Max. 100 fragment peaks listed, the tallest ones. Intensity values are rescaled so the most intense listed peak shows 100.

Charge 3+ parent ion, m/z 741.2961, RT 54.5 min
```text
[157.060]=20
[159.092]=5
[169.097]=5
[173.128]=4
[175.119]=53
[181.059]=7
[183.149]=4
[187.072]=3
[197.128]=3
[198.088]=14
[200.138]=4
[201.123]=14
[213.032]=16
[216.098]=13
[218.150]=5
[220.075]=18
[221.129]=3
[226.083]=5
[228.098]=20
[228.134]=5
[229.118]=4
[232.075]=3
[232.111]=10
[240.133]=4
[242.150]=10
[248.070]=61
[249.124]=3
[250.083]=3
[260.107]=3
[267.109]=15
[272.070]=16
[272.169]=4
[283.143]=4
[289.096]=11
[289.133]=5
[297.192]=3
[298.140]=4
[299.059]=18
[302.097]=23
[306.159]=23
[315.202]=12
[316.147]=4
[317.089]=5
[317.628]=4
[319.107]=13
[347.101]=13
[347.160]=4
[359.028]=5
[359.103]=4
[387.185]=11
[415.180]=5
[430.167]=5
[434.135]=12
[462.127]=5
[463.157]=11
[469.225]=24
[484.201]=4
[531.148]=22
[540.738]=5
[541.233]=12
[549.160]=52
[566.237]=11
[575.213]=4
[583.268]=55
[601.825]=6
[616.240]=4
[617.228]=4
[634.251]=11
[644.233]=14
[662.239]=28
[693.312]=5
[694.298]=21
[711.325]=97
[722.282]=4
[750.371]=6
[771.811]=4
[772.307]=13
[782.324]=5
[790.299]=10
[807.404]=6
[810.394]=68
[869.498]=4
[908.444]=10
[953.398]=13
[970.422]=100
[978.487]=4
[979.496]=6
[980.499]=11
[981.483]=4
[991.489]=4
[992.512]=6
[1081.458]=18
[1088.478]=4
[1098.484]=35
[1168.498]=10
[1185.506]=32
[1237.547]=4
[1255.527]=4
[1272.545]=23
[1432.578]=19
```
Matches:
  SC(+57.02)ADDIQC(+57.02)SSQC(+57.02)VQNYMR [almost certain]
Modified residues: carbamidomethylation on C2, carbamidomethylation on C8 and carbamidomethylation on C12
Elemental formula: C85H136N28O34S4
Theoretical neutral mass: 2220.8657 Da
Mass error: +0.4 ppm
Matched intensity: 74%
Neutral mass: 2220.866 Da
Order not fixed by the main ion series: S1-C2
Fragment matches:
* 970.422 = y_7+
* 711.325 = y_5+
* 810.394 = y_6+
* 248.070 = b_2+
* 583.268 = y_4+
* 175.119 = y_1+
* 549.160 = b_5+
* 1098.484 = y_8+
* 1185.506 = y_9+
* 662.239 = b_6+
* 469.225 = y_3+
* 1272.545 = y_10+
* 306.159 = y_2+
* 302.097 = int(ADD)
* 531.148 = b_5-H2O+
* 694.298 = y_5-NH3+
* 1432.578 = y_11+
* 220.075 = a_2+
* 1081.458 = y_8-NH3+
* 201.123 = int(DI-CO)
* 198.088 = int(SQ-H2O)
* 644.233 = b_6-H2O+
* 953.398 = y_7-NH3+
* 216.098 = int(SQ)
* 347.101 = int(C(+57.02)AD)
* 319.107 = b_3+
* 541.233 = y_8-NH3++
* 434.135 = b_4+
* 634.251 = a_6+
* 566.237 = y_4-NH3+
* 289.096 = int(QC(+57.02))
* 790.299 = b_7+
* 242.150 = int(IQ)
* 1168.498 = y_9-NH3+
* 232.111 = int(C(+57.02)V-CO)
* 289.133 = y_2-NH3+
* 415.180 = int(ADDI)
* 462.127 = int(C(+57.02)ADD)
* 228.134 = int(VQ)
* 771.811 = y_12-H2O++
* 1255.527 = y_10-NH3+
* 229.118 = int(DI)
* 200.138 = int(VQ-CO)
* 260.107 = int(C(+57.02)V)
* 232.075 = int(C(+57.02)A)
* 187.072 = int(AD)

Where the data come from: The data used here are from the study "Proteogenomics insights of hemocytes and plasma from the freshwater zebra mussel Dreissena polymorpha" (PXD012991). The biological source of the sample is Dreissena polymorpha. Proteins run briefly into SDS-PAGE, excised as a single band, trypsin digested; peptides analysed by LC-MS/MS on a Q Exactive HF. The protease used was trypsin.